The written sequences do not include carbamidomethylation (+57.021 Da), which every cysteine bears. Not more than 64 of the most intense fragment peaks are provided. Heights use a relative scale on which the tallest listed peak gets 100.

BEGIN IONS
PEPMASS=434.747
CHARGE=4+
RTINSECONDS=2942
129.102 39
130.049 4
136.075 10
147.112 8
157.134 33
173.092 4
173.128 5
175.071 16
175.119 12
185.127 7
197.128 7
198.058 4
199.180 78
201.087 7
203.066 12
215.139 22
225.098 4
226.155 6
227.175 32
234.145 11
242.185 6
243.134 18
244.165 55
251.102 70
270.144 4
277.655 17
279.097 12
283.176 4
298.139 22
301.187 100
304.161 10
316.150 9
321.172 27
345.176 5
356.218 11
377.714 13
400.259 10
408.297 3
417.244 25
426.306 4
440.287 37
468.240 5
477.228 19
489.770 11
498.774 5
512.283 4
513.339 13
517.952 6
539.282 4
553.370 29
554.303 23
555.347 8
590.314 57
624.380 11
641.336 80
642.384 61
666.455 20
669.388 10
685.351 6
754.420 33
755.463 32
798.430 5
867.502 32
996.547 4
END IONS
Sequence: ALKLENAELLSHLER
Confidence in the match: firm
Modifications: none
Matched intensity: 30%
Protein: Spindle assembly checkpoint component MAD1 (SMACR_01182, A0A8S8ZX44)
Location: 645-659
Protein's organism: Sordaria macrospora
Measured neutral mass: 1734.959 Da
Fragment ions: 641.336: y5 | 157.134: a2 | 754.420: y6 | 867.502: y7 | 321.172: y5++ | 417.244: y3 | 554.303: y4 | 277.655: y4++ | 377.714: y6++ | 175.119: y1 | 489.770: y8-H2O++ | 356.218: internal-ELL | 669.388: b6 | 304.161: y2 | 555.347: b5 | 185.127: b2 | 517.952: y13+++ | 498.774: y8++ | 996.547: y8 | 426.306: b4 | 408.297: b4-H2O
Further peaks fit a co-eluting peptide: DSLLPVPK [z=2] - 147.112: y1 | 203.066: b2 | 244.165: y2 | 316.150: b3 | 440.287: y4 | 553.370: y5 | 666.455: y6

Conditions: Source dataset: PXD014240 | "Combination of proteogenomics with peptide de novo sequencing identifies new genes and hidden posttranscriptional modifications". The sample was prepared from Sordaria macrospora. Sample conditions: strain: R19027 (wild type); genotype: wild type; genome: PRJNA391581; material: mycelium; time: 7 days; medium: BMM liquid medium; method: trypsin digestion, pH 8. Protein cleavage by trypsin.